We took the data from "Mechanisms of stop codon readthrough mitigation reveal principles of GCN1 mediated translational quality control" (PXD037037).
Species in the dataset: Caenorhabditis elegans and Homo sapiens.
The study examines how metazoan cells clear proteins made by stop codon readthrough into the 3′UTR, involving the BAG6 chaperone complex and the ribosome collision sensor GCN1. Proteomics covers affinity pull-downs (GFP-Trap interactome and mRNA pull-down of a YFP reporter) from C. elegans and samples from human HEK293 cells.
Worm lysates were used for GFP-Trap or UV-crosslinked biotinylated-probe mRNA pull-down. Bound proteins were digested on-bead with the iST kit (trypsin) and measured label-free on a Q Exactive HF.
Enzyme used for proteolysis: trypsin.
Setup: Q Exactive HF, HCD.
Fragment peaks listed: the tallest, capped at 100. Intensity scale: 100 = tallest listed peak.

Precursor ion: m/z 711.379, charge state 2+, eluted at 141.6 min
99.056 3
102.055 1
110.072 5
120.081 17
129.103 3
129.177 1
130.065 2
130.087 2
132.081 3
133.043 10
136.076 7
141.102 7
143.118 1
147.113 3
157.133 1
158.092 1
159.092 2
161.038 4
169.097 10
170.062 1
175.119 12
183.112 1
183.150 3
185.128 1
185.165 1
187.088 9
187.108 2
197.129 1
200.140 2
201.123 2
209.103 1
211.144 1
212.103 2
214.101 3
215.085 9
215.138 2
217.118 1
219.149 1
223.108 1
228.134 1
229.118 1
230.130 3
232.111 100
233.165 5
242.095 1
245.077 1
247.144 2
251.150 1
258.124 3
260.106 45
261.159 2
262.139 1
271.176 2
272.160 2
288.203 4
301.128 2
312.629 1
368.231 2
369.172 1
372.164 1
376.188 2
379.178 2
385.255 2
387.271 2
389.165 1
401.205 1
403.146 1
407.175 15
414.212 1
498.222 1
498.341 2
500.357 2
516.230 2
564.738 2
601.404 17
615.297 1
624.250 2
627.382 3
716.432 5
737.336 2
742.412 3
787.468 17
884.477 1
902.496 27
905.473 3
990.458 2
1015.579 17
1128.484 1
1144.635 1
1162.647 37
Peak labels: 120.08 imm. F, 133.04 a1, 158.09 y1-NH3, 175.12 y1, 197.13 TL-H2O internal, 201.12 LD-CO internal, 215.14 TL internal, 219.15 VF-CO internal, 229.12 LD internal, 232.11 a2, 233.17 FL-CO internal, 242.10 b2-H2O, 247.14 VF internal, 260.11 b2, 261.16 FL internal, 271.18 y2-NH3, 288.20 y2, 376.19 FLD internal, 379.18 a3, 387.27 y3, 389.17 b3-H2O, 401.21 ADTL internal, 403.15 DADT internal, 407.18 b3, 500.36 y4, 601.40 y5, 716.43 y6, 787.47 y7, 884.48 y8-H2O, 902.50 y8, 1015.58 y9, 1144.64 y10-H2O, 1162.65 y10
Sequence: C[Carbamidomethyl]VFLDADTLVLR [near certain]
Mods: carbamidomethylation on C1 | Calculated monoisotopic mass: 1420.7384 Da | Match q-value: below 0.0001 | Measured neutral mass: 1420.743 Da
Probable second peptide in the scan: AHYHDLFEDVYDELPLR (3+, m/z 711.34): 209.10 b2, 372.16 b3, 385.26 y3, 498.34 y4, 624.25 b5, 627.38 y5, 737.34 b6, 742.41 y6, 905.47 y7